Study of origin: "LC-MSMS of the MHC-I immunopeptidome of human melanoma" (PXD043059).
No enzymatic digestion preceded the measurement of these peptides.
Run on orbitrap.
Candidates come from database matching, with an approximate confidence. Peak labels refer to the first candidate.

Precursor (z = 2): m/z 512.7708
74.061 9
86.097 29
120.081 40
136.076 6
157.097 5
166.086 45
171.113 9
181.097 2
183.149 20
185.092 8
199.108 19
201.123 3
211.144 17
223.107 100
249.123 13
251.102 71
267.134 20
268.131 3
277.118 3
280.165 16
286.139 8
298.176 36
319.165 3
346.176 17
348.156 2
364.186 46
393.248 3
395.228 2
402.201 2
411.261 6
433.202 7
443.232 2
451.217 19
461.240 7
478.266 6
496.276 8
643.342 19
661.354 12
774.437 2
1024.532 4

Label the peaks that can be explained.
| m/z | ion |
|---|---|
| 166.09 | y1 |
| 267.13 | y2 |
| 451.22 | y4 |
| 774.44 | y7 |
| 251.10 | b2 |
| 364.19 | b3 |
| 461.24 | b4 |
| 661.35 | b6 |
| 249.12 | y2-H2O |
| 346.18 | b3-H2O |
| 443.23 | b4-H2O |
| 643.34 | b6-H2O |
| 223.11 | a2 |
| 1024.53 | prec |
| 157.10 | internal SP-CO |
| 171.11 | internal PT-CO |
| 181.10 | internal PT-H2O |
| 183.15 | internal LP-CO |
| 185.09 | internal SP |
| 199.11 | internal PT |
| 201.12 | internal IS |
| 211.14 | internal LP |
| 268.13 | internal SPT-H2O |
| 280.17 | internal PIS-H2O |
| 286.14 | internal SPT |
| 298.18 | internal PIS |
| 395.23 | internal PISP |
| 411.26 | internal LPIS |
| 496.28 | internal PISPT |
| 74.06 | imm(T) |
| 86.10 | imm(L/I) |
| 120.08 | imm(F) |
| 136.08 | imm(Y) |

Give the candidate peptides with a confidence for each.
SYLPISPTF [very strong]

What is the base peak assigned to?
The ion a2 gives the peak at m/z 223.107; it corresponds to the first 2 residues (SY), charge 1+, minus CO.